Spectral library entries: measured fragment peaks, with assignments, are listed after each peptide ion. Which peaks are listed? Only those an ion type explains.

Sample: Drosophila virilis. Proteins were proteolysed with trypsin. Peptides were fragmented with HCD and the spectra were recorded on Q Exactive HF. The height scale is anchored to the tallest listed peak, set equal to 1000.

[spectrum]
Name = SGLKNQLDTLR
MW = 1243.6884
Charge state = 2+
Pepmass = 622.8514
peak 86.10 I=370 "L/I immonium",
peak 101.07 I=51 "Q immonium",
peak 175.12 I=214 "y1+",
peak 362.21 I=149 "b7-H2O++",
peak 389.25 I=283 "y3+",
peak 485.77 I=52 "y8-NH3++",
peak 494.28 I=265 "y8++",
peak 500.29 I=46 "b5+",
peak 504.28 I=138 "y4+",
peak 579.34 I=40 "y10++",
peak 614.34 I=191 "precursor-NH3++",
peak 617.36 I=213 "y5+",
peak 728.39 I=54 "y6-NH3+",
peak 745.42 I=267 "y6+",
peak 842.44 I=64 "y7-NH3+",
peak 859.46 I=1000 "y7+",
peak 987.56 I=192 "y8+"
Confidence: 0.99